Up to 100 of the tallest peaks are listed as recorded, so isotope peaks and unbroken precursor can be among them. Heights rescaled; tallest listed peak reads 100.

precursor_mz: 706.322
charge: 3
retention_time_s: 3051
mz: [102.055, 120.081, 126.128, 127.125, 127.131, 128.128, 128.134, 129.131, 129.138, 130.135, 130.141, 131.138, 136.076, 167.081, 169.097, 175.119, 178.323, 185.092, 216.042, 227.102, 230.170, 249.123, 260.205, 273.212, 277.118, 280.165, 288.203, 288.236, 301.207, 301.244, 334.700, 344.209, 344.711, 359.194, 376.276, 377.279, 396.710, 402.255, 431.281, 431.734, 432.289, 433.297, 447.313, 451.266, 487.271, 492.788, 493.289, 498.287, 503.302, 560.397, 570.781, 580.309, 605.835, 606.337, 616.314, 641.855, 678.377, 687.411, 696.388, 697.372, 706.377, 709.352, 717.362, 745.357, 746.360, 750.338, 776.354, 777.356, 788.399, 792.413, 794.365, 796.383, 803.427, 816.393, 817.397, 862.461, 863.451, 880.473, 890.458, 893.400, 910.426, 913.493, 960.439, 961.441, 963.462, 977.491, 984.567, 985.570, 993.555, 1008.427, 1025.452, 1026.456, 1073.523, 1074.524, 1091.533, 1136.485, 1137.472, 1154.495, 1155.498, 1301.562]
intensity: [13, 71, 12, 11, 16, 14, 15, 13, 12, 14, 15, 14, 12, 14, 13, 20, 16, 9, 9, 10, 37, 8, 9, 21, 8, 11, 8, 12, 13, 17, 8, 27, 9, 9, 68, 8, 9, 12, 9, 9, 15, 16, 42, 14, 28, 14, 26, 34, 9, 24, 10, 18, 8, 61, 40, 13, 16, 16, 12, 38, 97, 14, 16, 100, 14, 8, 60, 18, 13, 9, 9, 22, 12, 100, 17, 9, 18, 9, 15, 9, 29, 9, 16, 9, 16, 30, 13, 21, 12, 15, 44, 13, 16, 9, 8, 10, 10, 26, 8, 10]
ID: [TMT6plex]-AADEEAFEDNSEEYIR, 99%
Mods: a TMT 6/10/11-plex tag on the N-terminus
Elemental formula: C87[13C]4H134N21[15N]O36
Calculated mass: 2115.9436 Da
Explained intensity: 46%
Bond coverage: 14 of 15
Protein match: Exportin-2 (Cse1l, Q9ERK4)
Residues: 356-371
Neutral mass: 2115.944 Da
Assigned peaks:
Imm-E 102.055
Imm-F 120.081
reporter 126.128
reporter 127.125
reporter 127.131
reporter 128.128
reporter 128.134
reporter 129.131
reporter 129.138
reporter 130.135
reporter 130.141
reporter 131.138
Imm-Y 136.076
y1+ 175.119
whole tag 230.170
a1+ 273.212
y2+ 288.203
b1+ 301.207
y3+ 451.266
b3+ 487.271
y4+ 580.309
b4+ 616.314
y5+ 709.352
a5+ 717.362
b5+ 745.357
b5+ isotope 746.360
a6+ 788.399
y6+ 796.383
b6+ 816.393
b6+ isotope 817.397
y7-NH3+ 893.400
y7+ 910.426
b7+ 963.462
y8-NH3+ 1008.427
y8+ 1025.452
y8+ isotope 1026.456
y9-H2O+ 1136.485
y9-NH3+ 1137.472
y9+ 1154.495
y9+ isotope 1155.498
y10+ 1301.562

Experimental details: The sample originates from Mus musculus. Sample conditions: strain: C57BL/6J; material: quadriceps muscle; extract: TiO2 phosphopeptide enrichment (acetyl-lysine flow-through); sex: male; mixed groups: young, aged, aged + Corylin, pooled reference. Proteins were proteolysed with trypsin. The instrument was Orbitrap Fusion Lumos.